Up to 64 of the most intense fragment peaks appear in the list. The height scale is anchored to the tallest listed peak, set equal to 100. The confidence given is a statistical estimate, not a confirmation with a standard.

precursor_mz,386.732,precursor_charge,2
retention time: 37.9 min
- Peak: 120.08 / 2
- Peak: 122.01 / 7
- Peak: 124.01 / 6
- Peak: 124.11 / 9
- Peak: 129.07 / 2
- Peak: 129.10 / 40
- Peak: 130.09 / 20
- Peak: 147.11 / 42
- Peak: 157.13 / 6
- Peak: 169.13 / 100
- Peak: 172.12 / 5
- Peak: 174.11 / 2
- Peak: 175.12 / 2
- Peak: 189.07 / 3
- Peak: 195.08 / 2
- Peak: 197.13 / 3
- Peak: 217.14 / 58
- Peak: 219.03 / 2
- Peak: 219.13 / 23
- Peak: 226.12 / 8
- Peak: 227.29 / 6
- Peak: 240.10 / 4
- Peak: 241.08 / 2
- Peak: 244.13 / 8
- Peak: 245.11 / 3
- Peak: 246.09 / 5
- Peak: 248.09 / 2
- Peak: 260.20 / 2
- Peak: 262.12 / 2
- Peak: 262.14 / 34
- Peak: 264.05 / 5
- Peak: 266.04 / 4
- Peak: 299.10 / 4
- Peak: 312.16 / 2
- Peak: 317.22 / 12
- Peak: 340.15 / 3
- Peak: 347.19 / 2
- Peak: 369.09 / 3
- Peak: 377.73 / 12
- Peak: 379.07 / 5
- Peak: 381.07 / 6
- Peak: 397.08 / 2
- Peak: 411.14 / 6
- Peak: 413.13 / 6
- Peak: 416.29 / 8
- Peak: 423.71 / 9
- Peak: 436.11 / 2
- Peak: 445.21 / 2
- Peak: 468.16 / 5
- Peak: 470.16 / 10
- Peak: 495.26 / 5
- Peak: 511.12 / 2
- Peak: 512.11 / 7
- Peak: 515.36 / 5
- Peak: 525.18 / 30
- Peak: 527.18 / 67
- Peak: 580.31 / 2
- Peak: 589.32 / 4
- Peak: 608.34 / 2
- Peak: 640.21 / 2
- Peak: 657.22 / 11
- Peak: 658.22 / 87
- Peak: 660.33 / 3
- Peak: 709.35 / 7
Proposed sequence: QEVVGLK
Conf.: confident
Other candidates: none
Formula: C34H61N9O11 | Monoisotopic mass: 771.4491 Da | Bond coverage: 5 of 6 | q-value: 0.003 | Residues the ladder does not order: Q1-E2
Fragment assignments:
- Peak: 120.08 / 2 ?
- Peak: 122.01 / 7 ?
- Peak: 124.01 / 6 ?
- Peak: 124.11 / 9 ?
- Peak: 129.07 / 2 ?
- Peak: 129.10 / 40 y1-18
- Peak: 130.09 / 20 y1-17
- Peak: 147.11 / 42 y1
- Peak: 157.13 / 6 ?
- Peak: 169.13 / 100 ?
- Peak: 172.12 / 5 ?
- Peak: 174.11 / 2 ?
- Peak: 175.12 / 2 ?
- Peak: 189.07 / 3 ?
- Peak: 195.08 / 2 ?
- Peak: 197.13 / 3 ?
- Peak: 217.14 / 58 ?
- Peak: 219.03 / 2 ?
- Peak: 219.13 / 23 ?
- Peak: 226.12 / 8 ?
- Peak: 227.29 / 6 ?
- Peak: 240.10 / 4 b2-18
- Peak: 241.08 / 2 b2-17
- Peak: 244.13 / 8 ?
- Peak: 245.11 / 3 ?
- Peak: 246.09 / 5 ?
- Peak: 248.09 / 2 ?
- Peak: 260.20 / 2 y2
- Peak: 262.12 / 2 ?
- Peak: 262.14 / 34 ?
- Peak: 264.05 / 5 ?
- Peak: 266.04 / 4 ?
- Peak: 299.10 / 4 ?
- Peak: 312.16 / 2 ?
- Peak: 317.22 / 12 y3
- Peak: 340.15 / 3 b3-17
- Peak: 347.19 / 2 ?
- Peak: 369.09 / 3 ?
- Peak: 377.73 / 12 parent-18(2+)
- Peak: 379.07 / 5 ?
- Peak: 381.07 / 6 ?
- Peak: 397.08 / 2 ?
- Peak: 411.14 / 6 ?
- Peak: 413.13 / 6 ?
- Peak: 416.29 / 8 y4
- Peak: 423.71 / 9 ?
- Peak: 436.11 / 2 ?
- Peak: 445.21 / 2 ?
- Peak: 468.16 / 5 ?
- Peak: 470.16 / 10 ?
- Peak: 495.26 / 5 b5-18
- Peak: 511.12 / 2 ?
- Peak: 512.11 / 7 ?
- Peak: 515.36 / 5 y5
- Peak: 525.18 / 30 ?
- Peak: 527.18 / 67 ?
- Peak: 580.31 / 2 ?
- Peak: 589.32 / 4 ?
- Peak: 608.34 / 2 b6-18
- Peak: 640.21 / 2 ?
- Peak: 657.22 / 11 ?
- Peak: 658.22 / 87 ?
- Peak: 660.33 / 3 ?
- Peak: 709.35 / 7 ?

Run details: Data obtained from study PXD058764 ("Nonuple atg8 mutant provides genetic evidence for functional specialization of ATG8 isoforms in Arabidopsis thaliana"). The biological source of the sample is Arabidopsis thaliana. Conditions of this sample: strain: Col-0; material: seedlings, 7-day-old; extract: streptavidin pull-down of biotinylated proteins, on-bead trypsin digest. The proteins were cleaved with trypsin. Spectra were recorded on Orbitrap Exploris 480 using HCD fragmentation.